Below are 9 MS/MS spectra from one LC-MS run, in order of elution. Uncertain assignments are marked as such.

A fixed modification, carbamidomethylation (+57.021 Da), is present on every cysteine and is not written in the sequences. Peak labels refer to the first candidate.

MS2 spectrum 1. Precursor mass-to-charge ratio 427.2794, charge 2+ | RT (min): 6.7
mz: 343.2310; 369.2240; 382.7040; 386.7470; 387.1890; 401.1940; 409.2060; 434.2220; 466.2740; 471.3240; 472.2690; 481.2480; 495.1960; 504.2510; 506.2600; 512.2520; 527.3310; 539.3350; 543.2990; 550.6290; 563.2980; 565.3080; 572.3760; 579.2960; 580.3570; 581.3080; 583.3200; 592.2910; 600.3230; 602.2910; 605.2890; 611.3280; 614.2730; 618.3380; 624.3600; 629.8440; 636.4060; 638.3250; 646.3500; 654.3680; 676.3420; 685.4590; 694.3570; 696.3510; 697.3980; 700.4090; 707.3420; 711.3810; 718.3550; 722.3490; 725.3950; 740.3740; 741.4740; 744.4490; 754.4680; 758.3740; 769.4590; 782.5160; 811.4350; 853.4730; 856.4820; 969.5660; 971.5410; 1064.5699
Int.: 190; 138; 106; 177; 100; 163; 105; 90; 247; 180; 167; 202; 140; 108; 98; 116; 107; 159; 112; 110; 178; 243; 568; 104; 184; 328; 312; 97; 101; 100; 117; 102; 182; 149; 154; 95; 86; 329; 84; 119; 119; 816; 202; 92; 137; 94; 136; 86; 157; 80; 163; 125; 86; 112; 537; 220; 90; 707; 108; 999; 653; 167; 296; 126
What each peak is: 343.23 (y3), 471.32 (y4), 572.38 (y5), 685.46 (y6), 782.52 (y7)
Candidate peptides: {"APLTKPVK": "fairly high"}
Matched intensity: 19% | Residues whose order the peaks leave open: P6-K8

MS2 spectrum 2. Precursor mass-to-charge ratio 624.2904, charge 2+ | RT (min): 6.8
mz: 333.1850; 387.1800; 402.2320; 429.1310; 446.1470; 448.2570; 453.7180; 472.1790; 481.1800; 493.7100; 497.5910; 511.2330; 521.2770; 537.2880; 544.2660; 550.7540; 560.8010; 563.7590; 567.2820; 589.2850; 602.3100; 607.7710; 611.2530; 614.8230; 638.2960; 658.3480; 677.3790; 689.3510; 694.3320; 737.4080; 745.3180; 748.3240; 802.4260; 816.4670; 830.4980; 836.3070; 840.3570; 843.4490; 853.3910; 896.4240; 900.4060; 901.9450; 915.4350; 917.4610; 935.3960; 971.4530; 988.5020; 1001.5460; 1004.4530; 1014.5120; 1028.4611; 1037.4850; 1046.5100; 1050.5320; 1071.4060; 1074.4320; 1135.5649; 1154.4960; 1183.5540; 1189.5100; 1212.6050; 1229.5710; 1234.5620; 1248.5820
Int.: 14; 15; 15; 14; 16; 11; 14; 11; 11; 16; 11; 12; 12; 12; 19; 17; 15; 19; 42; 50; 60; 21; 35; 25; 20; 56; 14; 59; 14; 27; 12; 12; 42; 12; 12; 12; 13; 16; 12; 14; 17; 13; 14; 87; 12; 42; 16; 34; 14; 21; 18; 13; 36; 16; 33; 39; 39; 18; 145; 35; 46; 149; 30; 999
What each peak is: no assignments
Candidate peptides: no confident match

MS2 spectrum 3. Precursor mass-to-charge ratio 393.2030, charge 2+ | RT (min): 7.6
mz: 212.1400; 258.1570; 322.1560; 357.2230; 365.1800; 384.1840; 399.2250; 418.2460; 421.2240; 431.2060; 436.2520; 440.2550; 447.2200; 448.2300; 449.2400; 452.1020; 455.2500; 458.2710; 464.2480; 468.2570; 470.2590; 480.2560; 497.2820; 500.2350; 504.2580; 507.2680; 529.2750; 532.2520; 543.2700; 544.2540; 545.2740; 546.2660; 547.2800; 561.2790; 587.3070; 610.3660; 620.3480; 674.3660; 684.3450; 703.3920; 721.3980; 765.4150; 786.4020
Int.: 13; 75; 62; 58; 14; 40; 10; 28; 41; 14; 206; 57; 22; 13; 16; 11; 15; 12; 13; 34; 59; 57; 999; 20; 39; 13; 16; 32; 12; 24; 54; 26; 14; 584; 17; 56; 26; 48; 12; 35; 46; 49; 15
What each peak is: no assignments
Candidate peptides: none found

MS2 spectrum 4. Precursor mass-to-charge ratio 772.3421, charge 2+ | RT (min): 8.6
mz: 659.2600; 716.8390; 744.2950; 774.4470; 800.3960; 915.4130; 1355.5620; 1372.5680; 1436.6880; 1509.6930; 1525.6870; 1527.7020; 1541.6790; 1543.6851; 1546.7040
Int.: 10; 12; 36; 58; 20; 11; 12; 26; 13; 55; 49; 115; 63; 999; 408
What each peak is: no assignments
Candidate peptides: unassigned

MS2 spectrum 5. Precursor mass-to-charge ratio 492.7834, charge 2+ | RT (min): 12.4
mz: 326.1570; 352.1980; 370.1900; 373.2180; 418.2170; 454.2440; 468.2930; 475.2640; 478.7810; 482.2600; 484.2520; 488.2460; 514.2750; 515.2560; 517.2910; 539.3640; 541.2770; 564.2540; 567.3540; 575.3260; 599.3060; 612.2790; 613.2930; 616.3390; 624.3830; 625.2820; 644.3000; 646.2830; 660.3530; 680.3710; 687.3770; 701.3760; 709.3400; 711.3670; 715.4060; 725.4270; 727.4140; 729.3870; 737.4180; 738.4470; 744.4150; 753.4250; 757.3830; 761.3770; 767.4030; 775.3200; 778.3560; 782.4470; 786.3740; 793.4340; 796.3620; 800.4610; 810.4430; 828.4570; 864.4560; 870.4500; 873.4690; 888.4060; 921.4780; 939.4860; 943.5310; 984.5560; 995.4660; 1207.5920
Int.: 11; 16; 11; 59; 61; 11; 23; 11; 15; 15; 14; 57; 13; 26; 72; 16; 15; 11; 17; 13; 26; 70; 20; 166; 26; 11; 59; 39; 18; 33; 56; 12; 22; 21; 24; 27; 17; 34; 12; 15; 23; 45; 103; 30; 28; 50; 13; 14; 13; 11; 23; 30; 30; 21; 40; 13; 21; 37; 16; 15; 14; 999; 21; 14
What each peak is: no assignments
Candidate peptides: none found

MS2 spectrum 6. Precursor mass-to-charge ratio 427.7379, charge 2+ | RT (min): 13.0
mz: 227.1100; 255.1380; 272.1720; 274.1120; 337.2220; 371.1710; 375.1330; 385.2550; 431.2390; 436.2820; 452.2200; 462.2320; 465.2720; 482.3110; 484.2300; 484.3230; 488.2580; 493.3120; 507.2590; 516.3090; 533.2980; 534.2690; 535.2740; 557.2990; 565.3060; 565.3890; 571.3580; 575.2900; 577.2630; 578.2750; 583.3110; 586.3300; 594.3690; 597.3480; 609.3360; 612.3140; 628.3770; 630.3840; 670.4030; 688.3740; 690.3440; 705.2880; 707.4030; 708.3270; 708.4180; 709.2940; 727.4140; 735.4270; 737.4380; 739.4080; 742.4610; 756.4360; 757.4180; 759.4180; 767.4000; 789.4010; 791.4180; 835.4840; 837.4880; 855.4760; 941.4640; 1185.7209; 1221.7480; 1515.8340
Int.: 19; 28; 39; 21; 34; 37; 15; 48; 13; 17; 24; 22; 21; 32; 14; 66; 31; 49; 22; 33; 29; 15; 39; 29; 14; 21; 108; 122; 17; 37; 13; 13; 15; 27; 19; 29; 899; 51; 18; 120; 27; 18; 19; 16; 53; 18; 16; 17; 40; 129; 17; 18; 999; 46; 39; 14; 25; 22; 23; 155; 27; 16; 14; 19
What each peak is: no assignments
Candidate peptides: no reliable match

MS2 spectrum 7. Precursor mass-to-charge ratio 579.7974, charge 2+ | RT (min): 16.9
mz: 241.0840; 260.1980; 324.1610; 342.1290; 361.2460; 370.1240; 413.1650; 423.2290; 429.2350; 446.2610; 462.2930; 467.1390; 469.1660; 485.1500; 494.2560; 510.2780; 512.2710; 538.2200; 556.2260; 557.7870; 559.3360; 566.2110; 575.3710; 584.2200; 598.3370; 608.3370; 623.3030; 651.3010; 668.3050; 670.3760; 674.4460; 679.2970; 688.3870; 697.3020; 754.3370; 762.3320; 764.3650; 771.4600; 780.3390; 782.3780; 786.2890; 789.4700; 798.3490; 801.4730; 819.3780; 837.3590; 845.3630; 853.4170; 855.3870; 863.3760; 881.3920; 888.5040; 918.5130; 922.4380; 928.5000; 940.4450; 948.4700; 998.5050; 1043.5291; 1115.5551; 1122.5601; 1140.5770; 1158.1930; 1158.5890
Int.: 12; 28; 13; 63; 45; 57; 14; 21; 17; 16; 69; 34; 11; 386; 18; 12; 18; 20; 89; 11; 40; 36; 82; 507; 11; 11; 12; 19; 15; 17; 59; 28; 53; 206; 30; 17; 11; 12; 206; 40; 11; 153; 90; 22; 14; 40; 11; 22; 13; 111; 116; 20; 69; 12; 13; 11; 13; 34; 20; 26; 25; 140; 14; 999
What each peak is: no assignments
Candidate peptides: no peptide assigned

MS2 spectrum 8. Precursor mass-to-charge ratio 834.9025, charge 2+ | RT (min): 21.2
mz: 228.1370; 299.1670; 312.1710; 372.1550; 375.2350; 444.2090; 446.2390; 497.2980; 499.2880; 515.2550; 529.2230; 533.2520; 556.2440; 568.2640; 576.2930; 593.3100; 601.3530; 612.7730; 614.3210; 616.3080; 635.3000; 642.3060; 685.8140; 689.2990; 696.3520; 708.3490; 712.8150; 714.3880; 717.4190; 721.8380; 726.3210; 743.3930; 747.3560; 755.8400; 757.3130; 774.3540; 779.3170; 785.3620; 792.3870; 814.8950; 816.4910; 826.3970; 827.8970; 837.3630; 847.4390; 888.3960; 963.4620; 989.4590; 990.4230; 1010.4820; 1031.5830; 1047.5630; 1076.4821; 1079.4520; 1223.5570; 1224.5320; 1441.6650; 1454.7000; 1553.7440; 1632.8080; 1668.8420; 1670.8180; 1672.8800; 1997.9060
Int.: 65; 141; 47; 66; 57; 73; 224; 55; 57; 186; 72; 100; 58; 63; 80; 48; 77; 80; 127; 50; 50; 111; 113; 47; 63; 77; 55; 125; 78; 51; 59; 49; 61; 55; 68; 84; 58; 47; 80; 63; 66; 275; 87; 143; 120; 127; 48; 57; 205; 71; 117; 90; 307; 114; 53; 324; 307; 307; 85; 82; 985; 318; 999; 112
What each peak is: no assignments
Candidate peptides: unidentified

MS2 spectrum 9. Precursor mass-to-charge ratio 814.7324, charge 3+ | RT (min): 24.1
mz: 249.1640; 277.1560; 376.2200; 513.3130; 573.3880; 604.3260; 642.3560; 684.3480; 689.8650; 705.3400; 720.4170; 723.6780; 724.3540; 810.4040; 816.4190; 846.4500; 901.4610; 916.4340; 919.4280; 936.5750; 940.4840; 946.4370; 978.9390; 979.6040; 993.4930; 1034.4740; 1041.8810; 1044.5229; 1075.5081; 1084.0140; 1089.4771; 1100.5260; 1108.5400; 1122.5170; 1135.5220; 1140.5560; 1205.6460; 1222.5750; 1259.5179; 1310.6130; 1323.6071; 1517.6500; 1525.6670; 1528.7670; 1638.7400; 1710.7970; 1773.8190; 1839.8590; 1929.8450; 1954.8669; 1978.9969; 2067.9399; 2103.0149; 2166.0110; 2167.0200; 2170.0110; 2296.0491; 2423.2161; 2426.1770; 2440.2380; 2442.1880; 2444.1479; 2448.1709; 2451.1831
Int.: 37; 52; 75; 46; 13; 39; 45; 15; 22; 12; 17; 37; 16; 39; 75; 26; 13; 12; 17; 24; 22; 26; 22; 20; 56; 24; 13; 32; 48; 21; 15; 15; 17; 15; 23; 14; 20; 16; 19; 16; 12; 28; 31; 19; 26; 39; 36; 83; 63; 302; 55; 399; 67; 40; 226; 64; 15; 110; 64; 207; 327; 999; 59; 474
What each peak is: no assignments
Candidate peptides: no confident match

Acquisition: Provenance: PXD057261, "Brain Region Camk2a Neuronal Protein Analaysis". The sample was prepared from Mus musculus. Experimental condition: extract: BONCAT-labelled protein enrichment (DBCO beads). Protein digestion was performed with trypsin. Spectrometer: timsTOF Pro.